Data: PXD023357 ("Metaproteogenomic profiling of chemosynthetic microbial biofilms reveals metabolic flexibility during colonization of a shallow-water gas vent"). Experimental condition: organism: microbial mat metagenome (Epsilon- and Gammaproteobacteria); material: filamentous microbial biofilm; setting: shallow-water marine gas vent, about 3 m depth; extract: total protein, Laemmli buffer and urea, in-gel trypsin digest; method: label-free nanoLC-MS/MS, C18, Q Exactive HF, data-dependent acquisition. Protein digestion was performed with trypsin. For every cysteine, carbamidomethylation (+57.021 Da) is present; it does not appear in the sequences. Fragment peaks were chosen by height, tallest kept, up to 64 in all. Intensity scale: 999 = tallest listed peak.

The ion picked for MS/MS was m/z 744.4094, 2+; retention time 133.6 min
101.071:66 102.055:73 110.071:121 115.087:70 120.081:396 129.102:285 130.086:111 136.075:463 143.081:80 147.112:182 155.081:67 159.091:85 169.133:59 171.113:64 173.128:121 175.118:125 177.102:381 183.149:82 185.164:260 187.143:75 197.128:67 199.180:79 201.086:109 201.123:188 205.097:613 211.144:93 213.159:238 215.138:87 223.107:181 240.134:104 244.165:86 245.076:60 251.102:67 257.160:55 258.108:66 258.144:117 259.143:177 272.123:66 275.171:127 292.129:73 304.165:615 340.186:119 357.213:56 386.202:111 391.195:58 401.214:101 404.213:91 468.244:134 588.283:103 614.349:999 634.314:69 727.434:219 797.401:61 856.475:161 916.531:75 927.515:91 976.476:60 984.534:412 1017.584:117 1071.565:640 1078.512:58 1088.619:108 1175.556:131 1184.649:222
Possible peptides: none found